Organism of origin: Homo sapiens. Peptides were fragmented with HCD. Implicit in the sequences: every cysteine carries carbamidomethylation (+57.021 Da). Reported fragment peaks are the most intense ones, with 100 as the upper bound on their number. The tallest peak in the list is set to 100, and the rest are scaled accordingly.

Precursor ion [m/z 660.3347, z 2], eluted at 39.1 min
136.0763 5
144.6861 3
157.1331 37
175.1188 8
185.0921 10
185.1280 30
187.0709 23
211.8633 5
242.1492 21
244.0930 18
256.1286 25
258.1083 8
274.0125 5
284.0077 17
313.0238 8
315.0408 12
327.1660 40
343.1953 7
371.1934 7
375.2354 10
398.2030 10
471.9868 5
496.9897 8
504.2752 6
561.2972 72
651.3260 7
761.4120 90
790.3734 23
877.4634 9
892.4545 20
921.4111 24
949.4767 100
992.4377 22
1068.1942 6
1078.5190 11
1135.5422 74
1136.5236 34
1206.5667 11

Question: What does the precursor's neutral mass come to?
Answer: 1318.655 Da, i.e. (m/z − 1.00728) × 2.

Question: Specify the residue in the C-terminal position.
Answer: R (arginine).

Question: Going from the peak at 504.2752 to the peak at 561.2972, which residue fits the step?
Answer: The gap is 57.0220, which matches glycine (G), residue mass 57.0215.

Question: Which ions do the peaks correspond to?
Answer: 157.1331 [a2]; 175.1188 [y1]; 185.1280 [b2]; 187.0709 [int(GE)]; 242.1492 [b3]; 244.0930 [int(GEG)]; 258.1083 [int(AGE)]; 343.1953 [a4]; 371.1934 [b4]; 375.2354 [y3]; 504.2752 [y4]; 561.2972 [y5]; 651.3260 [precursor-H2O++]; 761.4120 [y7]; 892.4545 [y8]; 949.4767 [y9]; 1078.5190 [y10]; 1135.5422 [y11]; 1206.5667 [y12]

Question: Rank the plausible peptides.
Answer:
1. LAGEGMTVGELSR (confidence 99%)

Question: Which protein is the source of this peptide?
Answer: Modulator of apoptosis 1 (MOAP1, Q96BY2), residues 110 to 122.

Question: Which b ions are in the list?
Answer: b2, b3 and b4.

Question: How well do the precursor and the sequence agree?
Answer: m/z calculated: 660.3348. Resulting error: -0.2 ppm.

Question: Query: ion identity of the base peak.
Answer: Ion: y9. m/z: 949.4767. Corresponds to the last 9 residues (GMTVGELSR), charge 1+.